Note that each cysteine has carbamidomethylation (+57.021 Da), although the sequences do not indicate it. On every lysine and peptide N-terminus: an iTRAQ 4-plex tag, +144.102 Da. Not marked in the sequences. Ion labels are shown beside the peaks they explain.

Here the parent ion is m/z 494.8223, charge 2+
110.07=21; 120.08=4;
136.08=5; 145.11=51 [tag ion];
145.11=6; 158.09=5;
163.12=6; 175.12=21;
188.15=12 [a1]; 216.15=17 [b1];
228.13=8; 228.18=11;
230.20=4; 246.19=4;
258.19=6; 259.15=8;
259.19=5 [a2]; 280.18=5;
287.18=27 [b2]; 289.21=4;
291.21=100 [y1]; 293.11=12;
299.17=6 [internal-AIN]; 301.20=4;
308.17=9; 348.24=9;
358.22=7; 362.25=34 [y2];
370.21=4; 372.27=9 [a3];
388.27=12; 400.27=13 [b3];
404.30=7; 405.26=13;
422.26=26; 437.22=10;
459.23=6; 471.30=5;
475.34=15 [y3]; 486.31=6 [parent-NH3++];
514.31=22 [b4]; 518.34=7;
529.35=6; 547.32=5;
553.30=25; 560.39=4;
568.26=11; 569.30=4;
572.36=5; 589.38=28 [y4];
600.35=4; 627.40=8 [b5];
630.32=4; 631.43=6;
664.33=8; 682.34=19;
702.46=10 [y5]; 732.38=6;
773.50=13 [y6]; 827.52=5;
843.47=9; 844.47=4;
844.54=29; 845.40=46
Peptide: AAINLAK (firm, 99%)
PTMs: only the fixed ones | Chemical formula: C39[13C]6H81N11[15N]2O11 | Monoisotopic mass: 987.6321 Da | Mass error: -2.0 ppm | Bond coverage: 6 of 6 | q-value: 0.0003 | From protein: Protein GPR107 (Gpr107, Q8BUV8) | Residues: 435-441 | Neutral mass: 987.630 Da | Residues the ladder does not order: none

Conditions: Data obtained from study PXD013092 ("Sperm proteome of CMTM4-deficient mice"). Taxonomy: Mus musculus. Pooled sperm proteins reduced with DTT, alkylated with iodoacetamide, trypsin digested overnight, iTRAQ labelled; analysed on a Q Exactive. Experimental condition: material: sperm; itraq mix: Cmtm4 knockout and wild type. Proteolysis: trypsin. The experiment used Q Exactive as its mass spectrometer.